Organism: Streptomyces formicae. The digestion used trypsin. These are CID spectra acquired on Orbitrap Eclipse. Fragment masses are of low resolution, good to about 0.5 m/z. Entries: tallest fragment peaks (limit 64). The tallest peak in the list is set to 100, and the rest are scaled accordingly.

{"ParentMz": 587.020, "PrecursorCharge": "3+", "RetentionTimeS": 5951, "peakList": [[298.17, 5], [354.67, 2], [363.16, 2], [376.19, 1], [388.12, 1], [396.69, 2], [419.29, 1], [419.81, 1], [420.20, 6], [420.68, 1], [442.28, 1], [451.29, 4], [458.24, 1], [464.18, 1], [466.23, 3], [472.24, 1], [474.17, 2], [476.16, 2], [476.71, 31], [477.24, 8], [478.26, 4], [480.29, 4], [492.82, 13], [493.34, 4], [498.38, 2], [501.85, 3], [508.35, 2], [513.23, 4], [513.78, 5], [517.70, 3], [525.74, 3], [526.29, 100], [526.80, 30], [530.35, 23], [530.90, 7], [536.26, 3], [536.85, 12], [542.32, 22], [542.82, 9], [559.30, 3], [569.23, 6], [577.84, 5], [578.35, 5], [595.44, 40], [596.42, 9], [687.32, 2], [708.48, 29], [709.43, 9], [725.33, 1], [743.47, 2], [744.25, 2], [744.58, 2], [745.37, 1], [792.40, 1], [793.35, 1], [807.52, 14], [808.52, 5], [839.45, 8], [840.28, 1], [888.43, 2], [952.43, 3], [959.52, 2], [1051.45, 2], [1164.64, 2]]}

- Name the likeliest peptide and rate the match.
  (tmtpro)-DAYANLVLPPLLR
Estimated confidence: confident

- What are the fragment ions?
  {"y4": 498.38, "y5": 595.44, "y5(2+)": 298.17, "y6": 708.48, "y7": 807.52, "b1": 420.20, "b5": 839.45, "b6": 952.43, "b6(2+)": 476.71, "b7": 1051.45, "b7(2+)": 526.29, "b8": 1164.64, "y4-H2O": 480.29, "y5-NH3": 578.35, "y5 iso1": 596.42, "y6 iso1": 709.43, "y7 iso1": 808.52, "b5 iso1": 840.28}

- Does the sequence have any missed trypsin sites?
  None.

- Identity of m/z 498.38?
  The m/z 498.38 peak is y4, meaning the last 4 residues (PLLR), charge 1+.

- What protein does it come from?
  Ribosomal RNA small subunit methyltransferase B (KY5_1251c, A0A291Q3H9), residues 54 to 66 (shared; other genes: 1).

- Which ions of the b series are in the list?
  b1, b5, b6, b7 and b8.